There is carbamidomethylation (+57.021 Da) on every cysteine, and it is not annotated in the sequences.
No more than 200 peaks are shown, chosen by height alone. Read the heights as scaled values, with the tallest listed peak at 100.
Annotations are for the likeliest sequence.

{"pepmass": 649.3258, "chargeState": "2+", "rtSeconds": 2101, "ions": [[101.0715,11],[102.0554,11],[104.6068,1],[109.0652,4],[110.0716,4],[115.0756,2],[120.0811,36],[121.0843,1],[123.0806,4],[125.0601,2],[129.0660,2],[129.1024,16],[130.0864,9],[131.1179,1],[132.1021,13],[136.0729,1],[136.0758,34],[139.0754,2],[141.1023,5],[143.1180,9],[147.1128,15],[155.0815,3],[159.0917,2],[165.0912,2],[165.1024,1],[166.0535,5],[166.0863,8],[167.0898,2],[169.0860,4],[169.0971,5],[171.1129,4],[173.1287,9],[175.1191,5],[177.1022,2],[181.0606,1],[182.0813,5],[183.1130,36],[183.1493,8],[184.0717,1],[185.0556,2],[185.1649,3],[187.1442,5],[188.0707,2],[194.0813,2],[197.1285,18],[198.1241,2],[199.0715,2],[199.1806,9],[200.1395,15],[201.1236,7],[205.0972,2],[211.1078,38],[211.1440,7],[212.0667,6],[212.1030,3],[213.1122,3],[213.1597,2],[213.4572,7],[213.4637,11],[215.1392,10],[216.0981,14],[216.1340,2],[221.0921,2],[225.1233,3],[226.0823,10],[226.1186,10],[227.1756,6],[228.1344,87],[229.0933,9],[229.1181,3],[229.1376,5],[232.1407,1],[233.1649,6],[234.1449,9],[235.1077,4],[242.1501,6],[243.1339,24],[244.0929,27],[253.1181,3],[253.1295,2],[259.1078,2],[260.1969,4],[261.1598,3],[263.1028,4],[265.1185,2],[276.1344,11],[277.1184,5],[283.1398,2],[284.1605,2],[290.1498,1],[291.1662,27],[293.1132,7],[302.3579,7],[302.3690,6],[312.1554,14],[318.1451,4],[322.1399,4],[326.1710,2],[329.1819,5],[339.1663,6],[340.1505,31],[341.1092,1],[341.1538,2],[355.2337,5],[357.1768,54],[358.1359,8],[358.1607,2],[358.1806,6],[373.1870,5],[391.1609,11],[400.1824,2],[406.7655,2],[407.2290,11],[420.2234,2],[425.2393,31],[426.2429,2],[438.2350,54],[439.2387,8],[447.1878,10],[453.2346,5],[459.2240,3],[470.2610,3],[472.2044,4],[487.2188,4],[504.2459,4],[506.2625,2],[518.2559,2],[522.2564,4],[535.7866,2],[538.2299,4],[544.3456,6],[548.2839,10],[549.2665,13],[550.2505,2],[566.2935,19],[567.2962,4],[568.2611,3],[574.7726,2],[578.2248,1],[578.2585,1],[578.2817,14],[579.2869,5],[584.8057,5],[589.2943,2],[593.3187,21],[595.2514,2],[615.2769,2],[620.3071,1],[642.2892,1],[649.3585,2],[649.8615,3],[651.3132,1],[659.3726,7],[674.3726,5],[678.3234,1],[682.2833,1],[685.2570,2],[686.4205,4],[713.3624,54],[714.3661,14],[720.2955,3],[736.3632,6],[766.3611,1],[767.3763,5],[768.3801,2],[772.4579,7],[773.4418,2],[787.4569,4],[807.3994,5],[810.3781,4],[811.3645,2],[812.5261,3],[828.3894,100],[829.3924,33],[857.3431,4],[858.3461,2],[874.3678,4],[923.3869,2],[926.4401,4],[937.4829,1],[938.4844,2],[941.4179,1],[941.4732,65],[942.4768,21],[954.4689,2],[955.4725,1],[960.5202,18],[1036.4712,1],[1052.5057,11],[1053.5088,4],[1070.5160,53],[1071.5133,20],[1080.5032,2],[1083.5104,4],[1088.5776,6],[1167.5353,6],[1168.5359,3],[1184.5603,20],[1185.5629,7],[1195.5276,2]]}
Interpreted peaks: 828.3894 y7 | 228.1344 b2 | 941.4732 y8 | 438.2350 y4 | 713.3624 y6 | 357.1768 b3 | 1070.5160 y9 | 211.1078 b2-NH3 | 120.0811 imm. F | 829.3924 y7 isotope | 340.1505 b3-NH3 | 244.0929 internal NE | 291.1662 y3 | 243.1339 internal EL | 942.4768 y8 isotope | 1184.5603 y10 | 1071.5133 y9 isotope | 566.2935 y5 | 129.1024 y1-H2O | 147.1128 y1 | 200.1395 a2 | 216.0981 internal NE-CO | 714.3661 y6 isotope | 549.2665 y5-NH3 | 391.1609 internal DFQ | 1052.5057 y9-H2O | 276.1344 internal FQ | 101.0715 imm. Q | 102.0554 imm. E | 226.0823 internal NE-H2O | 215.1392 internal EL-CO | 548.2839 y5-H2O | 234.1449 y2 | 130.0864 y1-NH3 | 439.2387 y4 isotope | 1185.5629 y10 isotope | 201.1236 internal LD-CO | 339.1663 b3-H2O | 1167.5353 y10-NH3 | 358.1806 b3 isotope | 229.1376 b2 isotope | 453.2346 b4-NH3 | 329.1819 a3 | 810.3781 y7-H2O | 235.1077 internal DF-CO | 538.2299 internal DFQF | 567.2962 y5 isotope | 1053.5088 y9-H2O isotope | 504.2459 internal LDFQ | 472.2044 internal NELD | 263.1028 internal DF | 470.2610 b4 | 225.1233 internal EL-H2O | 229.1181 internal LD | 568.2611 b5-NH3 | 1168.5359 y10-NH3 isotope | 341.1538 b3-NH3 isotope | 358.1607 internal ELD | 811.3645 y7-NH3 | 216.1340 y2-H2O | 420.2234 y4-H2O | 205.0972 internal FG | 177.1022 internal FG-CO | 121.0843 imm. F isotope
What it could be:
* LNELDFQFGSK: 0.99
Elemental formula: C59H88N14O19 | Intensity explained: 62% | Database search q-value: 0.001 | Source protein: Alanine dehydrogenase (ald, A0A131MLB3) | Taxon: Legionella pneumophila

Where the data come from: Sample organism: Legionella pneumophila. For digestion, trypsin was used. Instrument: Q Exactive (fragmentation by HCD).